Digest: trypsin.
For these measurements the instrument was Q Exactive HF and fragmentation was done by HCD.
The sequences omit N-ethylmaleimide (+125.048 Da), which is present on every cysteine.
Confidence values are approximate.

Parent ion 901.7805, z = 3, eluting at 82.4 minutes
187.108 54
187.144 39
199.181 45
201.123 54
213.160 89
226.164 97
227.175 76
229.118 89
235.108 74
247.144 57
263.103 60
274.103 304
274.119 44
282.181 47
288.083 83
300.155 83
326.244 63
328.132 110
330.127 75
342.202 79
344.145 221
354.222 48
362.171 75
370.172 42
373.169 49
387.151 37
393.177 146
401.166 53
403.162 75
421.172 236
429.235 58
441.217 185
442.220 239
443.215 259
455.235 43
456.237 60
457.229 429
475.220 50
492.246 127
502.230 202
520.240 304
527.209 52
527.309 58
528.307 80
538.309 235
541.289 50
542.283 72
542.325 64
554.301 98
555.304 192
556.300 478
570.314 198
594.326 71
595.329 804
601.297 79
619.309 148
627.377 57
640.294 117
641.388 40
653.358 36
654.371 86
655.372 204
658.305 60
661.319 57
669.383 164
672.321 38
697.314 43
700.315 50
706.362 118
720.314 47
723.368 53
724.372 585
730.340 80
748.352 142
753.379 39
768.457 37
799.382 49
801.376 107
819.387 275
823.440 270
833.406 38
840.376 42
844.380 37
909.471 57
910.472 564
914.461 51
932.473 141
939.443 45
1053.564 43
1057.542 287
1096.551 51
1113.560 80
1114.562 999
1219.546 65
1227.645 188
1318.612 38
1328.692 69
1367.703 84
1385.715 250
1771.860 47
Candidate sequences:
#1 SADFVVEAIGDDVGTLGFSVEGPSQAK[+8.0142] - 99%
Modified residues: a heavy SILAC label on K27; Chemical formula: C112[13C]6H183N27[15N]2O43; Matched intensity: 62%; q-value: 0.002; Precursor neutral mass: 2702.320 Da
Explained peaks: 226.164 is y2, 354.222 is y3, 538.309 is y5, 595.329 is y6, 724.372 is y7, 823.440 is y8, 910.472 is y9, 1057.542 is y10, 1114.562 is y11, 1227.645 is y12, 1328.692 is y13, 1385.715 is y14, 1771.860 is y18, 274.103 is b3, 421.172 is b4, 520.240 is b5, 619.309 is b6, 748.352 is b7, 819.387 is b8, 932.473 is b9, 1219.546 is b12, 1318.612 is b13, 706.362 is y7-H2O, 1096.551 is y11-H2O, 1367.703 is y14-H2O, 403.162 is b4-H2O, 502.230 is b5-H2O, 601.297 is b6-H2O, 730.340 is b7-H2O, 801.376 is b8-H2O, 914.461 is b9-H2O, 393.177 is a4, 492.246 is a5, 187.108 is int SV, 201.123 is int VE-CO, 229.118 is int VE, 235.108 is int FS, 247.144 is int FV, 263.103 is int DF, 288.083 is int GDD, 300.155 is int VEA, 330.127 is int DDV, 362.171 is int DFV, 370.172 is int GPSQ, 373.169 is int DVGT, 387.151 is int GDDV, 401.166 is int IGDD